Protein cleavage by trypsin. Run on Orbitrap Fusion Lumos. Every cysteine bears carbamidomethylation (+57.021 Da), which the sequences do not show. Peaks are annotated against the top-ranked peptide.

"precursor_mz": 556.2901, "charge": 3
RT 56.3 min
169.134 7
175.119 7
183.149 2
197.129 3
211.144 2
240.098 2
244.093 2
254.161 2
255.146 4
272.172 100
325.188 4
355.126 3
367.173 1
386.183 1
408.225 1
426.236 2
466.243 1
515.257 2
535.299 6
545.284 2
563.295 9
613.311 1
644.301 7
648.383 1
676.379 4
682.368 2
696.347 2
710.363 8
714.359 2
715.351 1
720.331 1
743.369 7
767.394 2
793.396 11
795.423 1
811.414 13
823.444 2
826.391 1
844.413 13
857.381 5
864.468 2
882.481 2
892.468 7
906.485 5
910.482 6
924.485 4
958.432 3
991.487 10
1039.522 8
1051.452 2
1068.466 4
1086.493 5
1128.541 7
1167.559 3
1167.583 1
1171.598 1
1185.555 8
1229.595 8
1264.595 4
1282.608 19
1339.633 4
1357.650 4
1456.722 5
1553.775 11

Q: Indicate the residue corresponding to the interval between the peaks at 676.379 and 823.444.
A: The difference is 147.065, which corresponds to phenylalanine (F), residue mass 147.068.

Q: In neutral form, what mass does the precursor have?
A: That works out to 1665.848 Da: (m/z − 1.00728) × 3.

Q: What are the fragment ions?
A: 175.119 [y1 +R], 272.172 [y2 +P], 515.257 [y4 +QD], 644.301 [y5 +E], 743.369 [y6 +V], 844.413 [y7 +T], 991.487 [y8 +F], 1128.541 [y9 +H], 1229.595 [y10 +T], 1357.650 [y11 +Q], 1456.722 [y12 +V], 1553.775 [y13 +P], 211.144 [b2 +IP], 676.379 [b6], 823.444 [b7 +F], 254.161 [y2-H2O], 255.146 [y2-NH3], 1339.633 [y11-H2O], 906.485 [b8-H2O], 183.149 [a2], 648.383 [a6], 169.134 [internal-PV-CO], 197.129 [internal-PV], 244.093 [internal-QD], 325.188 [internal-PVQ], 367.173 [internal-QTH], 386.183 [internal-THF], 426.236 [internal-PVQT], 466.243 [internal-VQTH], 563.295 [internal-PVQTH], 710.363 [internal-PVQTHF]

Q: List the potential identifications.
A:
#1 IPVQTHFTVEQDPR: 99%

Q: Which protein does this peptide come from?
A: Uncharacterized protein (g.37811, A0A1B6FG72, Cuerna arida), residues 242 to 255 (other genes whose proteins hold it: 2).

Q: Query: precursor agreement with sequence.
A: Referenced to the computed m/z of 556.2898, the error is +0.6 ppm.

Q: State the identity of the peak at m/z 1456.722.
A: m/z 1456.722 represents y12, namely the last 12 residues (VQTHFTVEQDPR), charge 1+.

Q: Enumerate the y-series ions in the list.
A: y1, y2, y4, y5, y6, y7, y8, y9, y10, y11, y12 and y13.